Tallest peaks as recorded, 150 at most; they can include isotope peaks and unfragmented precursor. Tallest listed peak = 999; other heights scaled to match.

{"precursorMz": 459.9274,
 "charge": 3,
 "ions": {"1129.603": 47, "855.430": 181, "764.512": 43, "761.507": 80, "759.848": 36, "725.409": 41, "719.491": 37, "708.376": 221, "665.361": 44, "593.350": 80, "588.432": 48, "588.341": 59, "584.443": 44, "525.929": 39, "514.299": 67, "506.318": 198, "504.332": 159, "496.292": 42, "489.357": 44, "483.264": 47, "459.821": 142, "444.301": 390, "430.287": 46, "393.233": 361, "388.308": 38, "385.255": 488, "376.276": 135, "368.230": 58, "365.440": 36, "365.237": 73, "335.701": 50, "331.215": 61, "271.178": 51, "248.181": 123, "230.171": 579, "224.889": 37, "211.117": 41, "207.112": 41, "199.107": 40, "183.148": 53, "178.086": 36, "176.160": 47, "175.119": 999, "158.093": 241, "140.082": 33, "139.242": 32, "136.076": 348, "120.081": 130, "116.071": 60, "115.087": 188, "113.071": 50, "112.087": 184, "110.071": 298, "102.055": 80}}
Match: [TMT6plex]-YLSDREPLR 99%
Mods: a TMT 6/10/11-plex tag on the N-terminus
Bond coverage: 7 of 8
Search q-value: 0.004
Species: Homo sapiens
Neutral mass: 1376.760 Da
Stretches of unproven order: P7-L8
Peak assignments: [(102.055, "immonium E"), (112.087, "immonium R-NH3"), (136.076, "immonium Y"), (158.093, "y1-NH3+"), (175.119, "y1+"), (230.171, "tag ion"), (271.178, "y2-NH3+"), (335.701, "y5++"), (365.237, "a1+"), (368.230, "y3-NH3+"), (385.255, "y3+"), (393.233, "b1+"), (496.292, "y4-H2O+"), (506.318, "b2+"), (514.299, "y4+"), (593.350, "b3+"), (708.376, "b4+"), (855.430, "y7-NH3+")]

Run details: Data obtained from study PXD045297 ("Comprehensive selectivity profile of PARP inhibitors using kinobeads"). Origin (species): Homo sapiens. Sample conditions: material: lysate mix of HEK293, K-562, HepG2 cells and placenta; method: kinobeads pull-down, TMT labelled. Enzyme: trypsin.